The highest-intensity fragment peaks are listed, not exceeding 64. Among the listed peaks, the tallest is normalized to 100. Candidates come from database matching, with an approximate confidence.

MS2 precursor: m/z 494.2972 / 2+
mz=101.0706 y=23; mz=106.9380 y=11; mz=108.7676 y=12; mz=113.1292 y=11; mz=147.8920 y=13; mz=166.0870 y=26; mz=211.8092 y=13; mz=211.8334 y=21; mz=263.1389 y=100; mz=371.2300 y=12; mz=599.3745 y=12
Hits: {"ISAVLLQPF": "85%"}
PTMs: none
Calculated mass: 986.5801 Da
Mass error: -0.2 ppm
Backbone bonds with an ion: 3 of 8
Protein match: Methionine--tRNA ligase (metG, P37465)
Position in protein: 469-477
Species: Bacillus subtilis
Observed mass: 986.580 Da
Residues whose order the peaks leave open: I1-V4, L5-Q7
Assigned peaks: {"y1": 166.0870, "y2": 263.1389, "b4": 371.2300, "immonium Q": 101.0706}

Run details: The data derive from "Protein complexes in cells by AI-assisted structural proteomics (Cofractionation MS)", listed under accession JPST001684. Sample organism: Bacillus subtilis subsp. subtilis str. 168. Sample conditions: strain: 168. Digestion protease: trypsin. The instrument was Q Exactive.